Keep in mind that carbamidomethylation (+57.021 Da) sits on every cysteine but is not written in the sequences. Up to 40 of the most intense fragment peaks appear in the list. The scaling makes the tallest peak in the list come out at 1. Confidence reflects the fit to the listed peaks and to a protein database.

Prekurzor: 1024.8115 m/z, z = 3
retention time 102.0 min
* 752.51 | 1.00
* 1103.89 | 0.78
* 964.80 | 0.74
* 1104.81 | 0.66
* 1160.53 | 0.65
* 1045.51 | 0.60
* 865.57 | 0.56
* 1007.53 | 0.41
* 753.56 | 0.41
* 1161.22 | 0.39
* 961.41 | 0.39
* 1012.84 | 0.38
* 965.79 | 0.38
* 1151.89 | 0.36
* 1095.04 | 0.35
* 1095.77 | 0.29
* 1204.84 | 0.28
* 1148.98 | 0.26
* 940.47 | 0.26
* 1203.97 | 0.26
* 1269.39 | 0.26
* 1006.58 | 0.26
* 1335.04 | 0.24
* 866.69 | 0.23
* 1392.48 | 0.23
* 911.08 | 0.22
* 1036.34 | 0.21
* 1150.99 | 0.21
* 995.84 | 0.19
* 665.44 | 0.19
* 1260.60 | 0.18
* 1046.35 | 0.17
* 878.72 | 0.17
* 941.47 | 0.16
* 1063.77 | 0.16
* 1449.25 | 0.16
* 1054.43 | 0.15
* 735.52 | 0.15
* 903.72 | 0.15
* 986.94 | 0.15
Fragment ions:
665.44 y5
752.51 y6
865.57 y7
964.80 y8
1063.77 y9
1161.22 b21^2+
1204.84 b22^2+
735.52 y6-NH3
1095.77 b20-H2O^2+
1269.39 b23-H2O^2+
753.56 y6 M+1
866.69 y7 M+1
965.79 y8 M+1
Candidates, best first:
#1 (+27.99)-HLNEEELGQLQTQASDTSVVLSM(+15.99)DNNR (weak, 40%)
Measured neutral mass: 3071.413 Da

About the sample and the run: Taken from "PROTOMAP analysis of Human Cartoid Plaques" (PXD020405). Biological source: Homo sapiens. The study compares the proteome of ruptured (ulcerated) regions of human carotid atherosclerotic plaques with stable plaque tissue from the same specimens, using the PROTOMAP approach. Sample details: material: carotid atherosclerotic plaque tissue; clinical group: carotid atherosclerosis; method: SDS-PAGE in-gel tryptic digest, label-free LC-MS/MS; fraction: gel band 14. Digestion enzyme: trypsin. Precursors were fragmented using CID. MS2 resolution: low (0.5 m/z tolerance).